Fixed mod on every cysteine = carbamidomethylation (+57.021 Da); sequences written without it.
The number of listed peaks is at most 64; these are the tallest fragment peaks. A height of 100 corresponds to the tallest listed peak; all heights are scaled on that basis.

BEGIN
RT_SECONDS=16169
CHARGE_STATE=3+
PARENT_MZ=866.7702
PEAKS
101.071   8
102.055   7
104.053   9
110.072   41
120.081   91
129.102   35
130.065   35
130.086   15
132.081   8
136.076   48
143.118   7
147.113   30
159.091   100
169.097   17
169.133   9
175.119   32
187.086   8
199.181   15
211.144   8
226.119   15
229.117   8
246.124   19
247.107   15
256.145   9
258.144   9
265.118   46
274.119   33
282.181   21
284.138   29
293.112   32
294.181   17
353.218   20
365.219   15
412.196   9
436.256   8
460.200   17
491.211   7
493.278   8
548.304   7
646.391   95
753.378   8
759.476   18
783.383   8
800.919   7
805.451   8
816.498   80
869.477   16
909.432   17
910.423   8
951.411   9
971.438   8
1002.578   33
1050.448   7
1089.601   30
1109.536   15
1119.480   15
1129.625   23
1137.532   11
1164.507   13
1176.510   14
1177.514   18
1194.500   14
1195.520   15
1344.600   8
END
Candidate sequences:
1) EYVSSTHFWGPAFSWGLPLAAFK 90%
Mods: none; Elemental formula: C128H172N28O31; Calculated monoisotopic mass: 2597.2743 Da; Explained intensity: 70%; Cleavages seen: 11 of 22; Observed mass: 2597.289 Da; Order not fixed by the main ion series: E1-Y2, V3-F8, W9-F13, P18-L19
Ions assigned: 159.091 -> imm. W; 646.391 -> y6; 120.081 -> imm. F; 816.498 -> y8; 136.076 -> imm. Y; 265.118 -> a2; 110.072 -> imm. H; 129.102 -> y1-H2O; 1002.578 -> y9; 274.119 -> SW internal; 293.112 -> b2; 1089.601 -> y10; 147.113 -> y1; 282.181 -> PLA internal; 353.218 -> PLAA internal; 246.124 -> SW-CO internal; 759.476 -> y7; 1177.514 -> b10-H2O M+1; 169.097 -> PA internal; 294.181 -> y2; 130.086 -> y1-NH3; 1119.480 -> b9-H2O; 226.119 -> GPA internal; 365.219 -> y3; 1176.510 -> b10-H2O; 951.411 -> b8; 412.196 -> WGPA internal; 211.144 -> LP internal; 493.278 -> y9-NH3²⁺; 1344.600 -> b12-H2O; 436.256 -> y4; 102.055 -> a1

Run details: Sampled organism(s): Homo sapiens. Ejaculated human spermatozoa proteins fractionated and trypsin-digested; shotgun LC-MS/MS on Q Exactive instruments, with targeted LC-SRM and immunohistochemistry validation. The sample: material: ejaculated spermatozoa. Proteolysis was carried out with trypsin. Tandem mass spectra were obtained by HCD.